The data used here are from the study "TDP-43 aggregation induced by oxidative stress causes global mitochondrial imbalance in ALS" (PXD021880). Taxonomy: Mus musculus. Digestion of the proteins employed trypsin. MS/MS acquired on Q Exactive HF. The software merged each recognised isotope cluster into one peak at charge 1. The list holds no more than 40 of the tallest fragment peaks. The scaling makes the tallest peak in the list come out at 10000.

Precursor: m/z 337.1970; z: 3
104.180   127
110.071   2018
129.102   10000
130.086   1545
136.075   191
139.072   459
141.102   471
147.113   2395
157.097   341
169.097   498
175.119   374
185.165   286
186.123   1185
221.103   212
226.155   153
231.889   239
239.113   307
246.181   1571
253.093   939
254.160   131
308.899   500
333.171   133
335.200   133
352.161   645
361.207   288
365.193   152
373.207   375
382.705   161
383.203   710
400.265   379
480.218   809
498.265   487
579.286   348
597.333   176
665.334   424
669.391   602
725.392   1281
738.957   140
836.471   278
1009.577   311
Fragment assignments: 147.113 y1 +K; 246.181 y2 +V; 361.207 y3 +D; 498.265 y4 +H; 597.333 y5 +V; 725.392 y7 +GA; 157.097 b2 +VG; 382.705 b8(2+); 130.086 y1-NH3; 129.102 a2; 1009.577 precursor; 186.123 GK internal; 253.093 HD internal; 352.161 VHD internal; 365.193 GAVH internal; 110.071 imm. H
First choice: VGKGAVHDVK, probability 0.99
PTMs: none | Formula: C44H76N14O13 | Calculated monoisotopic mass: 1008.5716 Da | Precursor mass error: -2.4 ppm | Intensity explained: 74% | Backbone bonds with an ion: 7 of 9 | Protein's organism: Homo sapiens | Precursor neutral mass: 1008.569 Da | Residues the ladder does not order: V1-G2, G4-A5